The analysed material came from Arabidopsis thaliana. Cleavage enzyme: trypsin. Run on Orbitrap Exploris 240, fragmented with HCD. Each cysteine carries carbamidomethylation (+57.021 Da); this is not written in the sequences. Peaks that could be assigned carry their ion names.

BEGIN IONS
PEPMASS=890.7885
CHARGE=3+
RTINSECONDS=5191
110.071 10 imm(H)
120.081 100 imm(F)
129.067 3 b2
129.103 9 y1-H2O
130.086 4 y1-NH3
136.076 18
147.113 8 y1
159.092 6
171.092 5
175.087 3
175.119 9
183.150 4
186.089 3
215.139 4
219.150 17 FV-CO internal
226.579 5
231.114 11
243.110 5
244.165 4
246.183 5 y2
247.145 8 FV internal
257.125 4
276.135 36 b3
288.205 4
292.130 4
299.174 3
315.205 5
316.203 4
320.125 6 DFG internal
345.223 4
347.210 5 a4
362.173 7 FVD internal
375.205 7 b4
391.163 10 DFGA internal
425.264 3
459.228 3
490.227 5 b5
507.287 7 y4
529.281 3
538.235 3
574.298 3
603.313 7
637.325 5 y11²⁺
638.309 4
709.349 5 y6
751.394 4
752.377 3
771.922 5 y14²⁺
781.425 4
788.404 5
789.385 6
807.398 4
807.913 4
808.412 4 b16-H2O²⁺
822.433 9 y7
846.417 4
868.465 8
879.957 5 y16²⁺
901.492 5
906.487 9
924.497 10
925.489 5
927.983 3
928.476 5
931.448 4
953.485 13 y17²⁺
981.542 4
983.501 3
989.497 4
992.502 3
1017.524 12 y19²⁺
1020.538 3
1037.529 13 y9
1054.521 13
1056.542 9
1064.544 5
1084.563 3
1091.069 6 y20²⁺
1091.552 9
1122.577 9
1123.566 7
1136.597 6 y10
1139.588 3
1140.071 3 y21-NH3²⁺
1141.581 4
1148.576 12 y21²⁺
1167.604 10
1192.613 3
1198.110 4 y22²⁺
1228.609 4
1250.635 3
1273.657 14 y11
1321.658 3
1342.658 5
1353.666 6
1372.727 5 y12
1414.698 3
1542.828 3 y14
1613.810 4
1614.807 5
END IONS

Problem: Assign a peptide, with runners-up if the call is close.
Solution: GAFVDFGAFTDGLVHVSQLSDNFVK, 0.99